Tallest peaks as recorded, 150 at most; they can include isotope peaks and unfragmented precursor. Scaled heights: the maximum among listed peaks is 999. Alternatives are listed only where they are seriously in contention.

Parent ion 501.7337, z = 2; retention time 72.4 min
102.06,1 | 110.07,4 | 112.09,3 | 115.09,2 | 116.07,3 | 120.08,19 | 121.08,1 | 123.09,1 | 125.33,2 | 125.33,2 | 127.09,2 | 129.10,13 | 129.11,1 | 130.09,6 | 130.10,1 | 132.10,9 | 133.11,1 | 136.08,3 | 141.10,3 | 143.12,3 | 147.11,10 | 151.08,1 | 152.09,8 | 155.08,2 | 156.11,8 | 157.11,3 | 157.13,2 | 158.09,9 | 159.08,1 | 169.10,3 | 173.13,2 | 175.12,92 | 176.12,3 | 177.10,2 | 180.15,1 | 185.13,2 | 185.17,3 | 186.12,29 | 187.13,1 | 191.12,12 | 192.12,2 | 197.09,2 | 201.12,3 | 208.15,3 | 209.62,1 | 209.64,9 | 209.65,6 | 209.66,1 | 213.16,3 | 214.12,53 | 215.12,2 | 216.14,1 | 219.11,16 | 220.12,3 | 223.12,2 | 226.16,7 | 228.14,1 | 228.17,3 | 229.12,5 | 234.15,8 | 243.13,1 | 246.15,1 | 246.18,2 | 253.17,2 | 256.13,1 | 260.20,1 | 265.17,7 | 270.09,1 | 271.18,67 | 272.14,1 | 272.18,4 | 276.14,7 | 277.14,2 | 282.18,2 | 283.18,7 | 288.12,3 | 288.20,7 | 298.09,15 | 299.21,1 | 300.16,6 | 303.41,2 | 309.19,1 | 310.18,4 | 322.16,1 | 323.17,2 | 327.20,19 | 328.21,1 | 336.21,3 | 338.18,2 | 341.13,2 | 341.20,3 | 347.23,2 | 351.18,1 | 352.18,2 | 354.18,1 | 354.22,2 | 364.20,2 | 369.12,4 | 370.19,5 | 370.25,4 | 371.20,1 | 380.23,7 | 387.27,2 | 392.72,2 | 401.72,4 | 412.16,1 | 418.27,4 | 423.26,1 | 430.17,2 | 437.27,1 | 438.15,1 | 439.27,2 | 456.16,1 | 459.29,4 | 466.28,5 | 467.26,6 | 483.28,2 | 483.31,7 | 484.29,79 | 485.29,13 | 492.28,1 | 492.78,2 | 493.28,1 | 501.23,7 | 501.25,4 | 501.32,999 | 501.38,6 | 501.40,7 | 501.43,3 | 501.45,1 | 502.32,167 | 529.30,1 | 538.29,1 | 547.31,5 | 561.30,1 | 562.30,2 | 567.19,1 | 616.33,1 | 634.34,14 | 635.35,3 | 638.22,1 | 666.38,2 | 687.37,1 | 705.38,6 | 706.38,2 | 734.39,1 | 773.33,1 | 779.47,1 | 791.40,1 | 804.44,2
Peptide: C[Pyro-carbamidomethyl]GPASEALSK 0.40
Peaks accounted for: 147.11 (y1); 234.15 (y2); 347.23 (y3); 418.27 (y4); 547.31 (y5); 634.34 (y6); 705.38 (y7); 401.72 (y8 2+); 298.09 (b3); 369.12 (b4); 456.16 (b5); 129.10 (y1-H2O); 130.09 (y1-NH3); 216.14 (y2-H2O); 529.30 (y5-H2O); 616.33 (y6-H2O); 687.37 (y7-H2O); 392.72 (y8-H2O 2+); 438.15 (b5-H2O); 567.19 (b6-H2O); 638.22 (b7-H2O); 270.09 (a3); 341.13 (a4); 102.06 (imm. E); 635.35 (y6 iso1); 706.38 (y7 iso1)

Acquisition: Sample species: Drosophila melanogaster. Cleaved with trypsin. How were the ions fragmented? By HCD.